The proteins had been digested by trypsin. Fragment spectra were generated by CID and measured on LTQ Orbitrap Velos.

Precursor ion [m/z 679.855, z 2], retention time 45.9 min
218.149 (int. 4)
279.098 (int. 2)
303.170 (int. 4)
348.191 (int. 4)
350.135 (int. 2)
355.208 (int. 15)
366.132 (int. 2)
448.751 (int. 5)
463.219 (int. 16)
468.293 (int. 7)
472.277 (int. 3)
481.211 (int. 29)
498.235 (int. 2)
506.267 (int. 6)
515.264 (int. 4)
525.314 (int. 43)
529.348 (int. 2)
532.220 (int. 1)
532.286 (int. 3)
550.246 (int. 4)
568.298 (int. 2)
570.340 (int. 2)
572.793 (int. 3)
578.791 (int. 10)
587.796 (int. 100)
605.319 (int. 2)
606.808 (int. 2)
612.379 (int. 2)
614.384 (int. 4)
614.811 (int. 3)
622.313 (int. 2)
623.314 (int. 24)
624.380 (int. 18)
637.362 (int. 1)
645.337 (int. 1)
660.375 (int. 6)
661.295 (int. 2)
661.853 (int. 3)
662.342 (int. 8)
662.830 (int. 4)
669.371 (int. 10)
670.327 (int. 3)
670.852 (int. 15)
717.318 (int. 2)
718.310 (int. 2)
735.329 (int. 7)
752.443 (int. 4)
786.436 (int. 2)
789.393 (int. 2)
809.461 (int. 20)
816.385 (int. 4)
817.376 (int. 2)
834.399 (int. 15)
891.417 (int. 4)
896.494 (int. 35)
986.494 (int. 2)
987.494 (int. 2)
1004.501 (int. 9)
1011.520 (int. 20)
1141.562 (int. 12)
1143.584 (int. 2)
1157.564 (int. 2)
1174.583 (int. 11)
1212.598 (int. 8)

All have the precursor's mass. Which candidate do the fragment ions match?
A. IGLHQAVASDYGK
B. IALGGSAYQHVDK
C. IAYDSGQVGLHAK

Option: C; peptide: IAYDSGQVGLHAK.

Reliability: confident, 99%
Fragment ions: {"y2": 218.15, "y3": 355.21, "y4": 468.29, "y5": 525.31, "y6": 624.38, "y7": 752.44, "y8": 809.46, "y9": 896.49, "y9++": 448.75, "y10": 1011.52, "y10++": 506.27, "y11": 1174.58, "y11++": 587.80, "y12++": 623.31, "b3": 348.19, "b4": 463.22, "b5": 550.25, "b7": 735.33, "b8": 834.40, "b9": 891.42, "b10": 1004.50, "b11": 1141.56, "b12": 1212.60, "b12++": 606.81, "y11-NH3": 1157.56, "y11-H2O++": 578.79, "b7-H2O": 717.32, "b7-NH3": 718.31, "b8-H2O": 816.39, "b8-NH3": 817.38, "b10-H2O": 986.49, "precursor-H2O++": 670.85, "internal-YD": 279.10, "internal-AYD": 350.14, "internal-YDS": 366.13, "b10-H2O isotope": 987.49}